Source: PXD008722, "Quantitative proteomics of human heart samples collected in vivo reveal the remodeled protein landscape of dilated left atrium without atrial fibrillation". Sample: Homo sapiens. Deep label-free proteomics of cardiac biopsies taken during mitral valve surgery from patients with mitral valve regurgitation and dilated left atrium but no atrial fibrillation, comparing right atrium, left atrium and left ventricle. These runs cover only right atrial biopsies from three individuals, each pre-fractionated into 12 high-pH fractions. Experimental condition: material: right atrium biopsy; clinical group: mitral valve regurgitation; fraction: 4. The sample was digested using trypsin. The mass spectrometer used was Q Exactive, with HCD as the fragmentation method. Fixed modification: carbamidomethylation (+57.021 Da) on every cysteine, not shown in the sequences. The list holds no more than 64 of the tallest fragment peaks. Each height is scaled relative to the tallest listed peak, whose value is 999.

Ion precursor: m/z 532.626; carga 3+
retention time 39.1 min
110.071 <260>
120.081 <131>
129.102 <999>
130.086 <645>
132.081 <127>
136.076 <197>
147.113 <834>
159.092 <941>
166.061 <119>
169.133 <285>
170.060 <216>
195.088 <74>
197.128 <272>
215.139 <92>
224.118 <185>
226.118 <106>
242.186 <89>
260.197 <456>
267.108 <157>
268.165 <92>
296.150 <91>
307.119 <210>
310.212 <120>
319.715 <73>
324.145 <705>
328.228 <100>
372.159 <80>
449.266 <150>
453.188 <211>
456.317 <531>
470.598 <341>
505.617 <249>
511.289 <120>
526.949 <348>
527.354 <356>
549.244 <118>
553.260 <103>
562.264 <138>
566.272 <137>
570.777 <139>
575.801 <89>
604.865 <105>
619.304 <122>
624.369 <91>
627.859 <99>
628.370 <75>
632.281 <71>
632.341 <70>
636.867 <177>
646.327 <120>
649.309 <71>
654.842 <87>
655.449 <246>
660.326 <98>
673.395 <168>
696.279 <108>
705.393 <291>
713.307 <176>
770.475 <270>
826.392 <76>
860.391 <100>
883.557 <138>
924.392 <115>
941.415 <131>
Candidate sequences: {"WHELM[Oxidation]LDKAPVLK": "very strong, 99%"}
Modifications: oxidation on M5
Formula: C74H118N18O19S
Matched intensity: 77%
Bond coverage: 12 of 12
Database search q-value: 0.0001
Species: Homo sapiens
Neutral mass: 1594.856 Da
Order taken from the database: none
Peak annotations:
y1: 147.113
y2: 260.197
y4: 456.317
y5: 527.354
y6: 655.449
y6++: 328.228
y7: 770.475
y8: 883.557
y11++: 636.867
y12++: 705.393
y12+++: 470.598
b2: 324.145
b3: 453.188
b4: 566.272
b5: 713.307
b6: 826.392
b7: 941.415
b9++: 570.777
b10++: 619.304
y1-H2O: 129.102
y1-NH3: 130.086
y2-H2O: 242.186
y6-NH3++: 319.715
y11-CH4SO++: 604.865
y11-H2O++: 627.859
y12-CH4SO++: 673.395
b5-CH4SO: 649.309
b9-NH3++: 562.264
b11-NH3++: 660.326
a2: 296.150
parent-CH4SO+++: 511.289
parent-NH3+++: 526.949
PV-CO internal: 169.133
PV internal: 197.128
HE internal: 267.108
APV internal: 268.165
PVL internal: 310.212
imm(H): 110.071
imm(W): 159.092